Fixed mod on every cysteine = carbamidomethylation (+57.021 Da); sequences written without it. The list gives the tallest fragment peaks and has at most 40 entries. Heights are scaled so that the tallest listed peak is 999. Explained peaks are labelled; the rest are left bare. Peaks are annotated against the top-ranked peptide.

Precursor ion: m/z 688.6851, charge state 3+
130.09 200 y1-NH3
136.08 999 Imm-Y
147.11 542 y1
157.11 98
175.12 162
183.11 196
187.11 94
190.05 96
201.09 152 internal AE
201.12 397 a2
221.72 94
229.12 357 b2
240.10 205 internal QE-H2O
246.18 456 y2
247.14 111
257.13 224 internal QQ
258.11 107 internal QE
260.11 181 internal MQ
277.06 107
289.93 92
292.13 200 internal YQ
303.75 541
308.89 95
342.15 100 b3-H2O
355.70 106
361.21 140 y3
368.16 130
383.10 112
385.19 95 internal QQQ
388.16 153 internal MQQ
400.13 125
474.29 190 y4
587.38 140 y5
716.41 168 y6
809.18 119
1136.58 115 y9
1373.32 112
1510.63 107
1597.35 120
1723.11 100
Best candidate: EVMQQQLAEYQELLDVK, 99%
Modifications: none
Monoisotopic mass: 2063.0245 Da
Backbone bonds with an ion: 8 of 16
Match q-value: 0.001
Species: Equus caballus
Precursor neutral mass: 2063.033 Da

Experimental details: The sample material stems from Equus caballus. Recorded for this sample: material: dental pulp of cheek tooth; extract: guanidine hydrochloride extract. Digestion enzyme: trypsin. Note that the instrument was Q Exactive HF.